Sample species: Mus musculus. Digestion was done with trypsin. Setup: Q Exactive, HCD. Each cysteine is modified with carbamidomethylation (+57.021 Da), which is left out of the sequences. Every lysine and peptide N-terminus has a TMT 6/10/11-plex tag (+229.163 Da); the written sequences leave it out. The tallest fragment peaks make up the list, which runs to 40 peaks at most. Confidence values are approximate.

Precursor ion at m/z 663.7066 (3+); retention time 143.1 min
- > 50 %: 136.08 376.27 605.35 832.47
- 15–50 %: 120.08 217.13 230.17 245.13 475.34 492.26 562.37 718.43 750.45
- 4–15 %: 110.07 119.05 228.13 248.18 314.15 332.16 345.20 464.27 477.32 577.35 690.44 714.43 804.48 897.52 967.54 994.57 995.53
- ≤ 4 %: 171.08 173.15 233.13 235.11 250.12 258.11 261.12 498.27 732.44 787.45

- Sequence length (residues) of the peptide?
  It contains 13 residues.

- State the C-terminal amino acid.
  Lysine (K).

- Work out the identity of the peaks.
  y1: 376.27
y2: 475.34
y3: 562.37
y5: 750.45
y6: 897.52
y7: 994.57
b1: 345.20
b2: 492.26
b3: 605.35
b4: 718.43
b5: 832.47
b6: 995.53
y5-18: 732.44
a2: 464.27
a3: 577.35
a4: 690.44
a5: 804.48
a6: 967.54
int(PF-28): 217.13
int(LN): 228.13
int(YP-28): 233.13
int(FS): 235.11
int(PF): 245.13
int(YP): 261.12
int(PFS-18): 314.15
int(PFS): 332.16
immonium F: 120.08
immonium Y: 136.08
intact tag: 230.17

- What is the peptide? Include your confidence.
  1. DFLLNYPFSTSVK - 0.99

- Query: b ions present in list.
  b1, b2, b3, b4, b5 and b6.

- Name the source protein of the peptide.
  Serine protease 23 (Prss23, Q9D6X6), residues 142 to 154.

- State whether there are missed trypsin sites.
  No missed sites.